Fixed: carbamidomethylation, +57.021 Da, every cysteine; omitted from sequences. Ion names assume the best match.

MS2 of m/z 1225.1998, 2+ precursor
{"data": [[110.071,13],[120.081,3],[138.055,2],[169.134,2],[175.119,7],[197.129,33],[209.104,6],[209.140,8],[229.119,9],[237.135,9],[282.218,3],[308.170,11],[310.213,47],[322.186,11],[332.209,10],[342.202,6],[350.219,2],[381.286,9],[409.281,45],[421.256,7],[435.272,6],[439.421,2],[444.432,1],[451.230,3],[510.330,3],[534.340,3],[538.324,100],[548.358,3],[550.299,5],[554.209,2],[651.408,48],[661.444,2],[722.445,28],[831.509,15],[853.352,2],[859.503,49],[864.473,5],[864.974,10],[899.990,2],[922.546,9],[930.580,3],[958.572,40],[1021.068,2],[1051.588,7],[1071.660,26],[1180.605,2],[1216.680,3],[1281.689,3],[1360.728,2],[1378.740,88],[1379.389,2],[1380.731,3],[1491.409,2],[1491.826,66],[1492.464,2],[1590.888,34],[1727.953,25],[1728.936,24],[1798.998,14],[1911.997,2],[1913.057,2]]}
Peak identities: 175.119 y1 +R, 322.186 y2 +F, 435.272 y3 +L, 548.358 y4 +L, 661.444 y5 +L, 922.546 y7 +NF, 1051.588 y8 +E, 1281.689 y10 +TE, 1378.740 y11 +P, 1491.826 y12 +L, 1590.888 y13 +V, 1727.953 y14 +H, 864.473 y14^2, 1798.998 y15 +A, 899.990 y15^2, 1021.068 y17^2 +EL, 197.129 b2 +[Delta:H(2)C(2)]-IG, 310.213 b3 +I, 409.281 b4 +V, 538.324 b5 +E, 651.408 b6 +L, 722.445 b7 +A, 859.503 b8 +H, 958.572 b9 +V, 1071.660 b10 +L, 1360.728 y11-H2O, 169.134 a2, 282.218 a3, 381.286 a4, 510.330 a5, 831.509 a8, 930.580 a9, 1216.680 prec-NH3^2, 209.104 internal AH, 209.140 internal HV-CO, 229.119 internal VE, 237.135 internal HV, 308.170 internal AHV, 342.202 internal IVE, 350.219 internal HVL, 421.256 internal LAHV, 451.230 internal ELAH, 110.071 imm(H), 120.081 imm(F), 864.974 y14^2 iso1
Proposed peptide: [Delta:H(2)C(2)]-IGIVELAHVLPTEENFLLLFR
Reliability: probable, 90%
Modifications: an acetaldehyde adduct on the N-terminus; Precursor mass error: +2.8 ppm; Intensity explained: 93%; Bonds covered: 17 of 20; Source protein: Calbindin (CALB1, P05937); Position in protein: 73-93; Taxon: Homo sapiens

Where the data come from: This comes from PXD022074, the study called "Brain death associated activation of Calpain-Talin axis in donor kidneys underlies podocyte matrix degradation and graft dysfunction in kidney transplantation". Organism: Homo sapiens. Recorded for this sample: run type: fraction series; material: kidney cortex biopsy, pooled; fraction: gel slice 18. Protease used: trypsin. Spectrometer: Q Exactive HF.